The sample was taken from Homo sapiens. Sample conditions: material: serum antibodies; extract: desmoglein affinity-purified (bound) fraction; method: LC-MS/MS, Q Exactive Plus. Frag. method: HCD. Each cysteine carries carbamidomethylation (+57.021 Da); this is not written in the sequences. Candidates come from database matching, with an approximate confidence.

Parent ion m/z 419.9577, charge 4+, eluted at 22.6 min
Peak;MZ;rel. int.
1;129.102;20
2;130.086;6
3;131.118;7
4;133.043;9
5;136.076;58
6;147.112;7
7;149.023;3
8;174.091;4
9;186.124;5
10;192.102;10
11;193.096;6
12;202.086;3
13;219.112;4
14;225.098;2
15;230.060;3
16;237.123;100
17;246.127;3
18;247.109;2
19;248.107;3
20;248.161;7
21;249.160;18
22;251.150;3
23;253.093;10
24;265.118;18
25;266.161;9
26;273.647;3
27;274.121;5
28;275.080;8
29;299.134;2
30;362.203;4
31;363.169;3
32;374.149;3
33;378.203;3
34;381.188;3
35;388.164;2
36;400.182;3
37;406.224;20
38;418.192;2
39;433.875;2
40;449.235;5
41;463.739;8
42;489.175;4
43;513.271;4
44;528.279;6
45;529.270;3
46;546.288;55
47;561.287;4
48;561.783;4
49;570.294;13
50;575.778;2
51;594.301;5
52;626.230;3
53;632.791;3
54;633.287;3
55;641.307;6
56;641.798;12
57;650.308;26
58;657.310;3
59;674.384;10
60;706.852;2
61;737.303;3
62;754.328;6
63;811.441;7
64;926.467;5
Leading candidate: TYICNVN[+0.9840]HKPSNTK (0.99)
Intensity explained: 82%; Backbone bonds with an ion: 12 of 13; Observed mass: 1675.802 Da
Identified fragments:
147.112 → y(1)
248.161 → y(2)
362.203 → y(3)
449.235 → y(4)
546.288 → y(5)
273.647 → y(5)^2
674.384 → y(6)
811.441 → y(7)
406.224 → y(7)^2
926.467 → y(8)
463.739 → y(8)^2
513.271 → y(9)^2
570.294 → y(10)^2
650.308 → y(11)^2
433.875 → y(11)^3
706.852 → y(12)^2
265.118 → b(2)
378.203 → b(3)
129.102 → y(1)-18
130.086 → y(1)-17
528.279 → y(5)-18
561.287 → y(10)-18^2
561.783 → y(10)-17^2
641.307 → y(11)-18^2
641.798 → y(11)-17^2
247.109 → b(2)-18
237.123 → a(2)
225.098 → internal-N[+0.9840]H-28
246.127 → internal-IC-28
253.093 → internal-N[+0.9840]H
266.161 → internal-HK
274.121 → internal-IC
275.080 → internal-CN
299.134 → internal-PSN
374.149 → internal-CNV
381.188 → internal-N[+0.9840]HK
388.164 → internal-ICN
400.182 → internal-PSNT
489.175 → internal-CNVN[+0.9840]
133.043 → imm(C(cam))
136.076 → imm(Y)